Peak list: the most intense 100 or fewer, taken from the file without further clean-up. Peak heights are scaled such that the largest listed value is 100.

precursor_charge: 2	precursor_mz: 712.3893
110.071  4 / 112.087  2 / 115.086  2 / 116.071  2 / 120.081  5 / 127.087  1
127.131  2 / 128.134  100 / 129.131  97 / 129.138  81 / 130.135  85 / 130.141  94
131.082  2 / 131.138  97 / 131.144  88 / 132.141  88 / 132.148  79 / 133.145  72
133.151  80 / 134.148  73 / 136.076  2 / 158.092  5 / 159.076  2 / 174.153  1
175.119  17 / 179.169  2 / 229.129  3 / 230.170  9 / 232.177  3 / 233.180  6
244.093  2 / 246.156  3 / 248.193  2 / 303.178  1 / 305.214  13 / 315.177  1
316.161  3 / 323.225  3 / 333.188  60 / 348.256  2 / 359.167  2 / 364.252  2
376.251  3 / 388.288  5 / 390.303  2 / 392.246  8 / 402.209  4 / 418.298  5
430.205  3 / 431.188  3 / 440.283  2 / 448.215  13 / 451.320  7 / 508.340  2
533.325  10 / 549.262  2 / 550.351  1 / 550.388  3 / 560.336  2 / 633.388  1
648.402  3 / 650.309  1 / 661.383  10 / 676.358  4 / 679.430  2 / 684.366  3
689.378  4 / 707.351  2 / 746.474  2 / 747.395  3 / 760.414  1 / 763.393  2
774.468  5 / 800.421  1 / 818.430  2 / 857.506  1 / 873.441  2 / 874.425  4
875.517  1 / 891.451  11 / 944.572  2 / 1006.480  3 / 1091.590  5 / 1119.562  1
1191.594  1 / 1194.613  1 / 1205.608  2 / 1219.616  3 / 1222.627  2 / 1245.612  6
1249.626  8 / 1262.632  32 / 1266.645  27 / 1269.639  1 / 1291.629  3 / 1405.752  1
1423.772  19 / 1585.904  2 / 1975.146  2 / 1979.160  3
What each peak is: tag reporter 128.134, tag reporter 129.131, tag reporter 131.138, tag reporter 130.141, tag reporter 131.144, tag reporter 132.141, tag reporter 130.135, tag reporter 129.138, tag reporter 133.151, tag reporter 132.148, tag reporter 134.148, tag reporter 133.145, y3 333.188, precursor 1423.772, y1 175.119, y4 448.215, whole tag 305.214, y8 891.451, b2 533.325, b3 661.383, y1-NH3 158.092, b4 774.468, b1 418.298, b7 1091.590, y8-NH3 874.425, y4-NH3 431.188, y9 1006.480, y4-H2O 430.205, y3-NH3 316.161, y2 246.156, y2-NH3 229.129, y8-H2O 873.441, a1 390.303, tag reporter 127.131, immonium R-NH3 112.087, SA internal 159.076, DQ internal 244.093, a4 746.474, y5 549.262, y7 763.393, SA-CO internal 131.082, y3-H2O 315.177, b5 875.517, y6 650.309, b5-H2O 857.506, a3 633.388
Sequence: (+304.21)-LDQLTTN(+0.98)SAR
Reliability: near certain, 99%
Mods: a TMTpro tag on the N-terminus and deamidation on N7
Error: +0.1 ppm
Explained intensity: 86%
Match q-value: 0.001
From protein: Glial fibrillary acidic protein (Gfap, P47819)
Protein positions: 125-134
Order taken from the database: none

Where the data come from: In terms of species, the sample is from Rattus norvegicus. The sample: material: hippocampus; time: aged (70 weeks old at start); tmt mix: ethanol gavage and water gavage rats; fraction: 22. Proteins were digested with trypsin. Acquisition instrument: Q Exactive HF.